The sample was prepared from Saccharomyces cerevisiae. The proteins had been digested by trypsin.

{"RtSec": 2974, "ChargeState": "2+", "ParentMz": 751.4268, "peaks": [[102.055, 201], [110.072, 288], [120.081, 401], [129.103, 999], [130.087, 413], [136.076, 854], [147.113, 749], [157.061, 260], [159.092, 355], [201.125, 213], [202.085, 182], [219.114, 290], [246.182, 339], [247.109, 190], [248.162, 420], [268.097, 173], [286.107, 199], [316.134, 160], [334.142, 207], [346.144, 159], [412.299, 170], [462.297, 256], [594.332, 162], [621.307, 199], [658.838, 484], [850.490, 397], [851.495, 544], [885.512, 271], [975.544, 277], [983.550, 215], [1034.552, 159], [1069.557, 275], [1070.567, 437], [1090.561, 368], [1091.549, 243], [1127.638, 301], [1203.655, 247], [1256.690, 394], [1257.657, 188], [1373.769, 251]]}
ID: KGLLDSGITIEEVK
Conf.: 0.99
PTMs: none
Precursor error: -0.6 ppm
Explained intensity: 39%
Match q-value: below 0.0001
From protein: Large ribosomal subunit protein bL9m (MRPL50, P53724)
Organism: Saccharomyces cerevisiae
Precursor neutral mass: 1500.839 Da
Residues whose order the peaks leave open: G2-L3, S6-T9, I10-E11
Peak assignments: 102.055 imm E, 129.103 y1-H2O, 130.087 y1-NH3, 147.113 y1, 246.182 y2, 412.299 b4, 885.512 b9, 975.544 y9, 1090.561 y10, 1127.638 b11, 1203.655 y11, 1256.690 b12, 1373.769 y13